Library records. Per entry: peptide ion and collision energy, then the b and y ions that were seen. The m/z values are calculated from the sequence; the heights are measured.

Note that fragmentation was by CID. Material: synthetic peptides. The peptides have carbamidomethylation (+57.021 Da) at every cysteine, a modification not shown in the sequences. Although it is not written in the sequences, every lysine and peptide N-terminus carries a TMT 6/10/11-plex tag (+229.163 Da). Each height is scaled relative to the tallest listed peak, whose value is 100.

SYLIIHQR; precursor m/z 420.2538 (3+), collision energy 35
(440.236,100)[y3] (593.350,83)[b3] (553.320,82)[y4] (706.434,63)[b4] (277.164,34)[y4++]
(220.622,31)[y3++] (303.178,27)[y2] (480.266,25)[b2] (478.792,15)[b6++] (819.518,15)[b5]
(333.706,12)[y5++] (666.405,11)[y5] (175.119,6)[y1] (542.821,5)[b7++] (390.248,2)[y6++]

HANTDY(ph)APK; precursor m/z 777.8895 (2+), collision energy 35
(768.384,100)[b5] (473.328,19)[y2] (787.395,13)[y4] (1082.451,11)[b7] (376.276,9)[y1]
(552.309,8)[b3] (1117.513,7)[y7] (1188.550,7)[y8] (367.229,6)[b1] (438.266,6)[b2]
(653.357,5)[b4] (902.422,5)[y5] (1003.470,5)[y6] (544.366,4)[y3] (1011.413,3)[b6]
(1179.503,3)[b8] (559.260,2)[y7++] (590.255,2)[b8++] (594.779,2)[y8++] (541.729,1)[b7++]

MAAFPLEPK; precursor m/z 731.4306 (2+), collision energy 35
(473.328,100)[y2] (650.353,87)[b4] (812.508,86)[y5] (989.533,58)[b7] (503.285,46)[b3]
(959.576,21)[y6] (432.248,18)[b2] (361.211,13)[b1] (1101.651,13)[y8] (1030.613,11)[y7]
(860.490,10)[b6] (602.371,7)[y3] (376.276,6)[y1] (715.455,4)[y4] (480.292,1)[y6++]
(747.406,1)[b5]

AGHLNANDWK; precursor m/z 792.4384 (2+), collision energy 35
(562.355,100)[y2] (1022.522,84)[b8] (976.505,19)[y6] (495.288,16)[b3] (722.415,14)[b5]
(608.372,13)[b4] (1089.589,13)[y7] (376.276,10)[y1] (862.462,9)[y5] (677.382,7)[y3]
(907.495,6)[b7] (1226.648,6)[y8] (1283.669,6)[y9] (358.229,5)[b2] (1208.601,5)[b9]
(301.207,4)[b1] (642.338,3)[y9++] (545.298,2)[y7++] (613.828,2)[y8++] (511.764,1)[b8++]

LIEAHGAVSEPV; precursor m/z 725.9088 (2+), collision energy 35
(618.843,100)[b10++] (510.806,46)[b8++] (461.271,26)[b7++] (667.369,25)[b11++] (1236.679,16)[b10]
(425.753,11)[b6++] (554.785,10)[y11++] (1020.604,9)[b8] (793.477,8)[b5] (585.381,6)[b3]
(921.536,6)[b7] (215.139,4)[y2] (656.418,4)[b4] (658.341,4)[y7] (601.319,2)[y6]
(850.498,2)[b6] (1107.636,2)[b9] (1108.563,2)[y11] (344.182,1)[y3] (795.400,1)[y8]
(866.437,1)[y9]

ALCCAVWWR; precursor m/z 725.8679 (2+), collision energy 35
(904.458,100)[b6] (805.390,48)[b5] (1090.537,46)[b7] (1150.528,37)[y8] (1037.444,33)[y7]
(301.207,25)[b1] (877.414,21)[y6] (547.278,20)[y3] (574.322,18)[b3] (414.291,15)[b2]
(1276.617,11)[b8] (734.353,10)[b4] (646.346,8)[y4] (361.198,6)[y2] (519.226,3)[y7++]
(575.768,3)[y8++]

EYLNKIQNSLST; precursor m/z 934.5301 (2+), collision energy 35
(875.001,100)[b11++] (774.943,91)[b9++] (831.485,89)[b10++] (731.427,48)[b8++] (674.405,47)[b7++]
(1219.745,25)[b6] (610.376,21)[b6++] (1106.661,18)[b5] (1233.700,15)[y9] (522.276,13)[b2]
(635.360,13)[b3] (1347.804,13)[b7] (359.213,12)[b1] (1509.847,10)[y11] (749.403,9)[b4]
(1346.784,9)[y10] (1119.657,8)[y8] (649.315,2)[y6] (673.896,2)[y10++] (762.399,2)[y7]
(1461.847,2)[b8] (521.257,1)[y5]

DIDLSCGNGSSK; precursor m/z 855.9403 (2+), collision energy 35
(573.308,100)[b3] (1138.572,69)[y9] (1025.488,34)[y8] (345.197,23)[b1] (778.426,23)[y6]
(938.456,20)[y7] (686.392,19)[b4] (1253.599,16)[y10] (773.424,14)[b5] (607.361,12)[y4]
(458.281,11)[b2] (1366.683,11)[y11] (1104.519,9)[b8] (376.276,7)[y1] (463.308,7)[y2]
(721.404,6)[y5] (933.455,6)[b6] (550.340,5)[y3] (990.476,5)[b7] (1161.541,4)[b9]
(1248.573,4)[b10] (1335.605,3)[b11]

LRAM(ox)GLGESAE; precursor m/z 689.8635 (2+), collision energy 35
(616.337,100)[b10++] (537.302,78)[b8++] (580.818,50)[b9++] (570.393,22)[b3] (662.299,11)[y7]
(887.533,11)[b6] (1036.473,11)[y10] (1160.630,11)[b9] (444.270,6)[b6++] (492.194,6)[y5]
(499.355,6)[b2] (717.428,6)[b4] (880.372,6)[y9] (1073.598,6)[b8]